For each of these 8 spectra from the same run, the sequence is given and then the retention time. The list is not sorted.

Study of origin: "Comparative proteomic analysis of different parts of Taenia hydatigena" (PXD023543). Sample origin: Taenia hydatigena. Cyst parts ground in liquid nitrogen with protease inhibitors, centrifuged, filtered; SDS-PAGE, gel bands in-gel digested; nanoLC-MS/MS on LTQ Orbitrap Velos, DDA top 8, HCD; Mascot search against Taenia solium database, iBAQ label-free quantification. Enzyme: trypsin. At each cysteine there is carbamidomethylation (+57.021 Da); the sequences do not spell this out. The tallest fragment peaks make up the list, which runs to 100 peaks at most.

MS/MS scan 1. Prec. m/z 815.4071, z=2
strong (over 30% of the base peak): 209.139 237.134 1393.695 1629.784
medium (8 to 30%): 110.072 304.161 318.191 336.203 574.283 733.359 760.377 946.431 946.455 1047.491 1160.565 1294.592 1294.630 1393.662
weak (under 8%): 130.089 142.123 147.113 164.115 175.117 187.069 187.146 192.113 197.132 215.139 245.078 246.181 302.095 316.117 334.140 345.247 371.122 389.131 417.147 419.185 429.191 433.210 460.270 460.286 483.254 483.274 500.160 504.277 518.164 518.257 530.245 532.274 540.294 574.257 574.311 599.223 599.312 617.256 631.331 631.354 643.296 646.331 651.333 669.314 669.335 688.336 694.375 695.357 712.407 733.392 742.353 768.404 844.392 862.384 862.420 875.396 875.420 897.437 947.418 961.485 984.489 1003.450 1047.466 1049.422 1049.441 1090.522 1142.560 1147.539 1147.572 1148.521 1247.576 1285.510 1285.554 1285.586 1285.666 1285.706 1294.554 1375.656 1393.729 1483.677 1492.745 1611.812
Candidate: HVVFGEVESGEDVVK [very strong]
Peak annotations: y13 1393.695, b2 237.134, a2 209.139, b3-H2O 318.191, y11++ 574.283, b3 336.203, y12 1294.630, immonium H 110.072, y7 733.359, y11 1147.539, b8 897.437, b6 669.335, b7 768.404, b12 1285.554, y8 862.420, y14 1492.745, b4 483.274, int. SGED 389.131, y2 246.181, y9 961.485, y10 1090.522, y4 460.270, y3 345.247, int. FGE 334.140, int. GE 187.069, int. VFGE 433.210, y6 646.331, b14++ 742.353, y8-H2O 844.392, b14 1483.677, y1 147.113, y13-H2O++ 688.336, b12++ 643.296, int. ED 245.078, y13-H2O 1375.656, b6-H2O 651.333, b5 540.294, b9 984.489
Elution time: 17.3 minutes

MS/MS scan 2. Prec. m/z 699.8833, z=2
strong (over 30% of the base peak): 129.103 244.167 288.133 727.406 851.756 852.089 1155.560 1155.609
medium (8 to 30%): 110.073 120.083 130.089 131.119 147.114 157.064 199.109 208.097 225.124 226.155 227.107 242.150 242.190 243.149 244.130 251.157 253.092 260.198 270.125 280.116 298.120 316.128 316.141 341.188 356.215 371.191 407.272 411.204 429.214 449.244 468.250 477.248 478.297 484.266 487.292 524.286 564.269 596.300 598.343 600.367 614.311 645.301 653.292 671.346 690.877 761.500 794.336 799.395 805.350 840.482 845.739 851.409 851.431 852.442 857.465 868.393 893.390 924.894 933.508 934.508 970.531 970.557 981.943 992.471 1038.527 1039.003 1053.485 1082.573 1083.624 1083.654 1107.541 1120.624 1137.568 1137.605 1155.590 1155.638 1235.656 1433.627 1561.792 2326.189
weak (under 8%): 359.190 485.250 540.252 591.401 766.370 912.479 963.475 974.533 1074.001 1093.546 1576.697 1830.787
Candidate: EWLLEQLKDPK [very strong]
Peak annotations: y2 244.167, b9 1155.609, a2 288.133, y1-H2O 129.103, b2 316.128, y7 857.465, y8 970.557, b3-H2O 411.204, b9-H2O 1137.605, b3 429.214, b2-H2O 298.120, y9 1083.654, y1 147.114, int. LEQ 371.191, b4-H2O 524.286, y2-H2O 226.155, prec-H2O++ 690.877, b5 671.346, y5 600.367, b6 799.395, y4 487.292, y3-H2O 341.188, y3 359.190, b7 912.479
Elution time: 28.3 minutes

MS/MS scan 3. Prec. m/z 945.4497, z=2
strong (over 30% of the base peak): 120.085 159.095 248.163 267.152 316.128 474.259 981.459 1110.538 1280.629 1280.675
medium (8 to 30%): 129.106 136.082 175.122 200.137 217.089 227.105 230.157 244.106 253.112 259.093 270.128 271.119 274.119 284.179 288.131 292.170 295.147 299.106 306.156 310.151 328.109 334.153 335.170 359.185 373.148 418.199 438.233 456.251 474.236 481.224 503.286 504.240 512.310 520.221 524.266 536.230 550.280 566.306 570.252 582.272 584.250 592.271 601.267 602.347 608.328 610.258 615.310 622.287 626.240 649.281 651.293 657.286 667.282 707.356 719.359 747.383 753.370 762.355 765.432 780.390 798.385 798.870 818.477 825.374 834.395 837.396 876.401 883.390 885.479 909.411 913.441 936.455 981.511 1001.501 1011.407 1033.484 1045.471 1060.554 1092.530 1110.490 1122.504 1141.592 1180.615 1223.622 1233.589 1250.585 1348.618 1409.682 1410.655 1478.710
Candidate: FFWEGLESEYKPETK [very strong]
Peak annotations: y4 474.259, a2 267.152, y2 248.163, y11 1280.629, y9 1110.538, b5 667.282, y12 1409.682, y5 602.347, b7 909.411, int. WEG 373.148, b4 610.258, y13++ 798.385, b2 295.147, y4-H2O 456.251, b3 481.224, prec-H2O++ 936.455, a4 582.272, y10 1223.622, b6-H2O 762.355, int. FWEG 520.221, y9-H2O 1092.530, b5-H2O 649.281
Elution time: 30.7 minutes

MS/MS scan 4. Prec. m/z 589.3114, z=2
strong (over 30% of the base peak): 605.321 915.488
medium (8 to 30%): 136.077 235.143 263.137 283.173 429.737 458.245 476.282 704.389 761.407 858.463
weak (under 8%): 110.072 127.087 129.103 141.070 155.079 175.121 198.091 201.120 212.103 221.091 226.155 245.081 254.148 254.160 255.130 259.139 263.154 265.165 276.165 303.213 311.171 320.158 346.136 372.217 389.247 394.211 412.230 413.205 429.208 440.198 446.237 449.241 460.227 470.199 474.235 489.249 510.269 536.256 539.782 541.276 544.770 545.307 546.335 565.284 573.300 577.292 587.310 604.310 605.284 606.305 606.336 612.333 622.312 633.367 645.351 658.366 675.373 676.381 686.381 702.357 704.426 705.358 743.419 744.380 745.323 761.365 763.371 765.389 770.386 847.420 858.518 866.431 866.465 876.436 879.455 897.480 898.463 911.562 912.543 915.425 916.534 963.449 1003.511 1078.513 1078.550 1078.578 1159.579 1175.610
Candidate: VYGPGVESITR [very strong]
Peak annotations: y9 915.488, y5 605.321, y8 858.463, y7 761.407, y9++ 458.245, y8++ 429.737, a2 235.143, y4 476.282, immonium Y 136.077, b2 263.137, y6 704.389, b3 320.158, int. GPGV 311.171, y10 1078.550, int. GP 155.079, int. GPG 212.103, b6 573.300, b5 474.235, y1 175.121, y9-H2O++ 449.241, y2 276.165, y10++ 539.782, int. GP-CO 127.087, y2-NH3 259.139, a5 446.237, y7-NH3 744.380, int. YG 221.091, y3 389.247, y5-H2O 587.310, y9-H2O 897.480, b10 1003.511, a6 545.307, y6-H2O 686.381, int. PGV 254.148, y9-NH3 898.463
Elution time: 14.4 minutes

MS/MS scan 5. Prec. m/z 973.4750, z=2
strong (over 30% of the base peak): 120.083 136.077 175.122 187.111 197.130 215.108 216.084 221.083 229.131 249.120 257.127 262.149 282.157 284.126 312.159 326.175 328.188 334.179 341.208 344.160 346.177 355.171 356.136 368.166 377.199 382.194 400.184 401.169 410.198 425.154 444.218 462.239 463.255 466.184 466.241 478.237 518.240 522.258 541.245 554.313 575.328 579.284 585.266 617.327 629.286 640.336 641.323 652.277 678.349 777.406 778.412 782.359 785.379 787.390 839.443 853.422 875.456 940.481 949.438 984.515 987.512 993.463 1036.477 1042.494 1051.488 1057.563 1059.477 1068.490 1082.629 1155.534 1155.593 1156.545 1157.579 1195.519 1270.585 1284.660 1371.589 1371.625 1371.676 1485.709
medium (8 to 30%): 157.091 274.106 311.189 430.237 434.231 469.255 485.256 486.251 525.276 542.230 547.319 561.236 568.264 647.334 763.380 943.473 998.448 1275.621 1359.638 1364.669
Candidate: YGIQITDSQYVVLCMR [very strong]
Peak annotations: y5 678.349, y11 1371.625, y7 940.481, y10 1270.585, y4 579.284, y3 466.184, y8-NH3 1051.488, y1 175.122, b3 334.179, y9 1155.593, b4-H2O 444.218, b4 462.239, b5 575.328, y6 777.406, immonium Y 136.077
Elution time: 35.4 minutes

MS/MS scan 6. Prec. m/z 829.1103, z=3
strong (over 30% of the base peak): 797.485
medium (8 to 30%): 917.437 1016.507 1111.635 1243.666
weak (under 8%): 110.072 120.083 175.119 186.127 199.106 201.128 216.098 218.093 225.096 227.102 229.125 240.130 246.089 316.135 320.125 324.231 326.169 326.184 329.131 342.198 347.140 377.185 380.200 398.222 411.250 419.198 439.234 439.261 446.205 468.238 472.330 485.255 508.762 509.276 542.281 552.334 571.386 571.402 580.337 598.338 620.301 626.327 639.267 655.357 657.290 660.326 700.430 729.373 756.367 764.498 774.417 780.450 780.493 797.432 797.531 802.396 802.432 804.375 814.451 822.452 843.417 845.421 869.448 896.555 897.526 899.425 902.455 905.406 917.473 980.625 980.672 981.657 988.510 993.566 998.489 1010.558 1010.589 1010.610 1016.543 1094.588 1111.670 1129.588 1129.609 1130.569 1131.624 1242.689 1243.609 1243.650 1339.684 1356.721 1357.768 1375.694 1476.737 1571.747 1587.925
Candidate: LFHSLGFDVINMTNVPEVILAR [very strong]
Peak annotations: y7 797.485, b9 1016.507, b8 917.437, y10 1111.635, y8 896.555, y5 571.386, y9 1010.589, y6 700.430, y4 472.330, b6 655.357, y12 1356.721, b5 598.338, int. TN 216.098, b3 398.222, int. VPE 326.169, b11 1243.650, int. NM 246.089, int. PE 227.102, b4 485.255, b7 802.432, int. PE-CO 199.106, b18-H2O++ 998.489, b10 1129.609, y11 1242.689, immonium H 110.072, y1 175.119, int. PEVIL 552.334, b9++ 508.762, b8-H2O 899.425, int. MTNV 446.205, y7-NH3 780.450, b14-H2O 1571.747, immonium F 120.083, int. GFD 320.125, y12-NH3 1339.684, int. NMT 347.140, b13-H2O++ 729.373, y9-NH3 993.566, int. HS 225.096
Elution time: 44.9 minutes

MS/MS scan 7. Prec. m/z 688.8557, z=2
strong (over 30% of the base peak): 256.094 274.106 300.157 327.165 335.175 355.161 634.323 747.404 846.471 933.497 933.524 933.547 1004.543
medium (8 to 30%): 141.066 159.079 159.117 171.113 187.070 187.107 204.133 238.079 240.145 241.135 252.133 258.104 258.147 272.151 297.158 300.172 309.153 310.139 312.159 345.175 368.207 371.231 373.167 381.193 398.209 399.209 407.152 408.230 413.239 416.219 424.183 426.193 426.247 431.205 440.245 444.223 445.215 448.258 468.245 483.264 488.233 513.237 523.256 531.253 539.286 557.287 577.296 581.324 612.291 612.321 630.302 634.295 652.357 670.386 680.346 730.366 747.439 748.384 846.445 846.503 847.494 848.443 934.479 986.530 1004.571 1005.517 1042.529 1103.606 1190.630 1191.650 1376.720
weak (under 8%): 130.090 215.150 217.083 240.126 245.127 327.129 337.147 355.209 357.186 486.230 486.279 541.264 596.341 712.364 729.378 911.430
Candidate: GESVASVIGELMGK [very strong]
Peak annotations: y10 1004.543, y6 634.323, y7 747.404, y9 933.497, b3-H2O 256.094, y3 335.175, y8 846.471, b3 274.106, b4-H2O 355.161, y2 204.133, a2 159.079, y4 448.258, y11 1103.606, a4 345.175, b6-H2O 513.237, b7 630.302, b2 187.070, y5 577.296, b4 373.167, b7-H2O 612.291, b5-H2O 426.193, y12 1190.630, y10-H2O 986.530, y7-NH3 730.366, int. IGEL 413.239, int. VA 171.113, y2-NH3 187.107, prec-NH3++ 680.346, b11 1042.529, y7-H2O 729.378, b10-H2O 911.430
Elution time: 43.3 minutes

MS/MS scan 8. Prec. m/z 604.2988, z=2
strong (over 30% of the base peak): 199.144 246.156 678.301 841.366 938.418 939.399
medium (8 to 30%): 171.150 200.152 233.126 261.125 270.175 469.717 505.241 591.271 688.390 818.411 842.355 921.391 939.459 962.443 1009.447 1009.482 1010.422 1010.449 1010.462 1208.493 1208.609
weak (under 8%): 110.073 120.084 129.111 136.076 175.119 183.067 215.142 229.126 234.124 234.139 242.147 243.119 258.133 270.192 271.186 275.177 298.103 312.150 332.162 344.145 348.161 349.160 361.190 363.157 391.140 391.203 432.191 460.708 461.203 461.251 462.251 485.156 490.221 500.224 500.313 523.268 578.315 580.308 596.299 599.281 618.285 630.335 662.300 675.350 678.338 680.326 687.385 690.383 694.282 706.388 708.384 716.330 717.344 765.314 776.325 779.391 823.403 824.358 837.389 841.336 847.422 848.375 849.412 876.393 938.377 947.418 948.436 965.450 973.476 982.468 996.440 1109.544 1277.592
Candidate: VVAPYSTEDAR [very strong]
Peak annotations: y8 938.418, y6 678.301, y2 246.156, y7 841.366, b2 199.144, y8++ 469.717, a2 171.150, y9++ 505.241, y5 591.271, y9 1009.447, int. PY-CO 233.126, int. PY 261.125, y8-NH3 921.391, b9 962.443, y1 175.119, int. APY 332.162, immonium Y 136.076, y2-NH3 229.126, y8-NH3++ 461.203, y8-H2O++ 460.708, y4 490.221, b8 847.422
Elution time: 9.7 minutes